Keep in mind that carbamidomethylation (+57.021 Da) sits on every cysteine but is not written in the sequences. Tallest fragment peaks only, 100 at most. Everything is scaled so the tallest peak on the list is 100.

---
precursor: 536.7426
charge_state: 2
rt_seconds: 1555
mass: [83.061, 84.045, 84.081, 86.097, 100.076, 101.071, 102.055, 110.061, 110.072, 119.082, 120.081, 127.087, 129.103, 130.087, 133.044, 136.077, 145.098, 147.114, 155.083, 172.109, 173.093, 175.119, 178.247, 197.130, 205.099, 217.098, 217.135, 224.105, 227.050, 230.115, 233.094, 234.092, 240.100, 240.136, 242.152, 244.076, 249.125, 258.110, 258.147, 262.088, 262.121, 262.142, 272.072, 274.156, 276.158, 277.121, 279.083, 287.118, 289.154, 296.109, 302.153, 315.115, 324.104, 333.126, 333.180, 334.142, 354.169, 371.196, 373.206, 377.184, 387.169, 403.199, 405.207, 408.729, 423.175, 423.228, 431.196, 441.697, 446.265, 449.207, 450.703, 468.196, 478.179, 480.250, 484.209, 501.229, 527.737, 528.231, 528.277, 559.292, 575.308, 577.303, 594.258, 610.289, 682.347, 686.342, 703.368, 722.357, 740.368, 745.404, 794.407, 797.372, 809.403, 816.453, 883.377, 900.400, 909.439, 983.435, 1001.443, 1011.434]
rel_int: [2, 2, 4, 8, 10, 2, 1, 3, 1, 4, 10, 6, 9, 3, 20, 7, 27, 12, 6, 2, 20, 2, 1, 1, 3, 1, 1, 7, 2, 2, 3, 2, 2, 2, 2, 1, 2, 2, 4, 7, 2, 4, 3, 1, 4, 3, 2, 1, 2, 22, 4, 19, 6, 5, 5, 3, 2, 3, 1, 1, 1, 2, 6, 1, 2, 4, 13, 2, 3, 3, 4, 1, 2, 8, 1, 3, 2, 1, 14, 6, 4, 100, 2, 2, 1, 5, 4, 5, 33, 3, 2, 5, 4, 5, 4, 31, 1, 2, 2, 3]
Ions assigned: 147.114 y1, 276.158 y2, 423.228 y3, 480.250 y4, 577.303 y5, 289.154 y5^2, 740.368 y6, 900.400 y7, 450.703 y7^2, 1001.443 y8, 501.229 y8^2, 173.093 b2, 333.126 b3, 129.103 y1-H2O, 130.087 y1-NH3, 258.147 y2-H2O, 559.292 y5-H2O, 722.357 y6-H2O, 883.377 y7-NH3, 441.697 y7-H2O^2, 983.435 y8-H2O, 155.083 b2-H2O, 315.115 b3-H2O, 478.179 b4-H2O, 145.098 a2, 527.737 precursor-H2O^2, 528.231 precursor-NH3^2, 205.099 internal GF, 234.092 internal TC-CO, 244.076 internal TC-H2O, 249.125 internal FE-CO, 262.088 internal TC, 277.121 internal FE, 296.109 internal CY-CO, 302.153 internal PGF, 324.104 internal CY, 334.142 internal GFE, 431.196 internal PGFE, 84.045 immonium E-H2O, 84.081 immonium K-NH3, 102.055 immonium E, 120.081 immonium F, 133.044 immonium C(cam), 136.077 immonium Y
Proposed peptide: ATCYPGFEK
ID confidence: 99%
Other possibilities: n/a
PTMs: only the fixed ones
Molecular formula: C48H69N11O15S
Monoisotopic mass: 1071.4695 Da
Mass error: +1.0 ppm
Explained intensity: 71%
Bond coverage: 8 of 8
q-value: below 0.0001
Stretches of unproven order: none

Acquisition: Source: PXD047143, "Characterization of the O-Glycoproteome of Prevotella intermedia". Species of origin: Prevotella intermedia ATCC 25611 = DSM 20706. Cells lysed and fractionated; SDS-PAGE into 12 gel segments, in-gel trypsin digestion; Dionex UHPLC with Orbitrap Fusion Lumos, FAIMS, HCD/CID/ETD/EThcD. Conditions of this sample: strain: ATCC 25611. Peptides were produced with trypsin as the protease. MS used: Orbitrap Fusion Lumos.